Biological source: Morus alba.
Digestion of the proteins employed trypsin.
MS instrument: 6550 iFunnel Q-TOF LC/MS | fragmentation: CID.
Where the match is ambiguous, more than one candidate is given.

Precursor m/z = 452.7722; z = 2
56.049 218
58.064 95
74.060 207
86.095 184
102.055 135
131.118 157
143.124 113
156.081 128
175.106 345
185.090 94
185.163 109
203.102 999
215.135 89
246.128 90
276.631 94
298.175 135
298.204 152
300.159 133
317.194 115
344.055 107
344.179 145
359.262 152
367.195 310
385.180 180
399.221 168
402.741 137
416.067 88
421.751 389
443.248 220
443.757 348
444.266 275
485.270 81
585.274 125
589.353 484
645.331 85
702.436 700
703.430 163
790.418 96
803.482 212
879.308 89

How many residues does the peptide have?
Its length is 8 residues.

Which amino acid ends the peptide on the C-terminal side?
Lysine (K)

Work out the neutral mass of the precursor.
Applying (m/z − 1.00728) × 2 yields 903.530 Da.

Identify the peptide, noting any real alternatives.
TTITEVIK
Reliability: confident, 98%

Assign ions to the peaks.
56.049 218 ?
58.064 95 ?
74.060 207 a1
86.095 184 imm(L/I)
102.055 135 imm(E)
131.118 157 ?
143.124 113 ?
156.081 128 ?
175.106 345 a2
185.090 94 b2-H2O
185.163 109 ?
203.102 999 b2
215.135 89 ?
246.128 90 ?
276.631 94 ?
298.175 135 b3-H2O
298.204 152 ?
300.159 133 ?
317.194 115 ?
344.055 107 ?
344.179 145 int(ITE)
359.262 152 y3
367.195 310 ?
385.180 180 ?
399.221 168 b4-H2O
402.741 137 ?
416.067 88 ?
421.751 389 ?
443.248 220 int(ITEV)
443.757 348 ?
444.266 275 ?
485.270 81 ?
585.274 125 ?
589.353 484 y5
645.331 85 ?
702.436 700 y6
703.430 163 ?
790.418 96 ?
803.482 212 y7
879.308 89 ?

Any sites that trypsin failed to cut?
No site was missed.